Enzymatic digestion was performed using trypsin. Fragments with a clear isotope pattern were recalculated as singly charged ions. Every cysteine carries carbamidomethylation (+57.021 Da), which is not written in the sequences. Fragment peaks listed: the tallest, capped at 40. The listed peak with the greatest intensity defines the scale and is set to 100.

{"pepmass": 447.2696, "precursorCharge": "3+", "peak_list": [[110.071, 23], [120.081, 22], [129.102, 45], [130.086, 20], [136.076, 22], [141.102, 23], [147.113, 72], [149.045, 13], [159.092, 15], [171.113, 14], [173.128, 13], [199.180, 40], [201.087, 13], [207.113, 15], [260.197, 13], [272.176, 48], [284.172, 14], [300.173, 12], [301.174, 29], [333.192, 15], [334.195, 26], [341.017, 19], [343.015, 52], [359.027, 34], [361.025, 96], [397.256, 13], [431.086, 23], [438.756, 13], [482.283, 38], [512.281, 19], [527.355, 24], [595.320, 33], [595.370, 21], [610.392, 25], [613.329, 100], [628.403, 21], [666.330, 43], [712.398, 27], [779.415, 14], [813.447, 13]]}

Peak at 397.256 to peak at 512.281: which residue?
The match is aspartate (D): gap 115.025, residue mass 115.027.

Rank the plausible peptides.
1. KTLLATVTDLHK - high

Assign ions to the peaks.
ion	m/z
y1+	147.11
y2+	284.17
y3+	397.26
y4+	512.28
y5+	613.33
y6+	712.40
y7+	813.45
y9+++	333.19
b5+	527.36
b6+	628.40
y1-H2O+	129.10
y1-NH3+	130.09
y5-H2O+	595.32
b6-H2O+	610.39
Imm-H	110.07